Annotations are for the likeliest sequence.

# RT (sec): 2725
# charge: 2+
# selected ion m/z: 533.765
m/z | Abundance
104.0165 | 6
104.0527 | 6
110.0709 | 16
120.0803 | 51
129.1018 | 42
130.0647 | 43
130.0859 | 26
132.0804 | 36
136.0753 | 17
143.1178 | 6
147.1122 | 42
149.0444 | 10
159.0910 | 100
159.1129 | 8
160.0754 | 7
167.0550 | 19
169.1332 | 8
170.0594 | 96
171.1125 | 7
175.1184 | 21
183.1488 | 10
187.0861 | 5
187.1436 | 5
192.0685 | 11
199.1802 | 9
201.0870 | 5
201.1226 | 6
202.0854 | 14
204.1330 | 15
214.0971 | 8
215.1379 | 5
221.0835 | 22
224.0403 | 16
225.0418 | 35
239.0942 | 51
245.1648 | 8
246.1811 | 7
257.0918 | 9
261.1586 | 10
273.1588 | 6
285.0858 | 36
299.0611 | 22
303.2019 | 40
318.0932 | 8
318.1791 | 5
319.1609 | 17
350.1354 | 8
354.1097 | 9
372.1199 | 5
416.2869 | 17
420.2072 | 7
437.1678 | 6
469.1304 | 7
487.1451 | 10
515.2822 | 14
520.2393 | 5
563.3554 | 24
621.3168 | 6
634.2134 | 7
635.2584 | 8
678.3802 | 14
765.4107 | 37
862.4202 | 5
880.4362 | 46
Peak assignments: y1 +K = 147.1122; y2 +V = 246.1811; y3 +G = 303.2019; y4 +L = 416.2869; y5 +F = 563.3554; y6 +D = 678.3802; y7 +S = 765.4107; y8 +D = 880.4362; y1-H2O = 129.1018; y1-NH3 = 130.0859; y8-H2O = 862.4202; internal DSD = 318.0932; internal FLG = 318.1791; internal SDF = 350.1354; Imm-F = 120.0803; Imm-W = 159.0910
Potential peptides:
- WDSDFLGVK: 0.99
Formula: C50H71N11O15
Theoretical neutral mass: 1065.5131 Da
Share of listed intensity explained: 40%
Bond coverage: 8 of 8
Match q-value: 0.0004
Residues the ladder does not order: none

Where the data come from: Proteins were proteolysed with trypsin. For these measurements the instrument was Q Exactive HF.